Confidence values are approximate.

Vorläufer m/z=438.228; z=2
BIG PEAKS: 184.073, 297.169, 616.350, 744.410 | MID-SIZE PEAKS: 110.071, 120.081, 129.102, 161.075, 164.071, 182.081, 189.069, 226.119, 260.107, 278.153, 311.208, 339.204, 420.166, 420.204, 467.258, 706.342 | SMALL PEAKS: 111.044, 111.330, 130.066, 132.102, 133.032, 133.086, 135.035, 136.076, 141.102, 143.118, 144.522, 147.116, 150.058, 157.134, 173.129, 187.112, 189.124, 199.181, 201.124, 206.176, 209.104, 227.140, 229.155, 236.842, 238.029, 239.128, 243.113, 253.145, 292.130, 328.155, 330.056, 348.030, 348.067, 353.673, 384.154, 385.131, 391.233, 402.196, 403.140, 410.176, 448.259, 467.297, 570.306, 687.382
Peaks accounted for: y1 +M (150.058); y2 +K (278.153); y3 +L (391.233); y4 +G (448.259); y6 +PA (616.350); y7 +A (687.382); y8 +G (744.410); b2 +MG (189.069); b3 +A (260.107); a2 (161.075); int GAP (226.119); int PAGL (339.204); int PAGLK (467.297)
Hits: {"MGAPAGLKM": "firm, 99%"}
Modified residues: none; Elemental formula: C37H66N10O10S2; Matched intensity: 37%; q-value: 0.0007; From protein: Phosphatidylinositol N-acetylglucosaminyltransferase subunit Q (PIGQ, Q9BRB3); Residues: 328-336; Species: Homo sapiens; Residues whose order the peaks leave open: P4-A5

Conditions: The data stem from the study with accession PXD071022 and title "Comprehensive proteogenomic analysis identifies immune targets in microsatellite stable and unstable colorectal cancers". Derived from Homo sapiens. Recorded for this sample: material: primary tumor tissue (colon); clinical group: colorectal adenocarcinoma; extract: HLA class I peptides (W6/32 immunoprecipitation). Keep in mind that nobody digested this sample with a protease before measuring it. Tandem mass spectra were obtained on Orbitrap Ascend.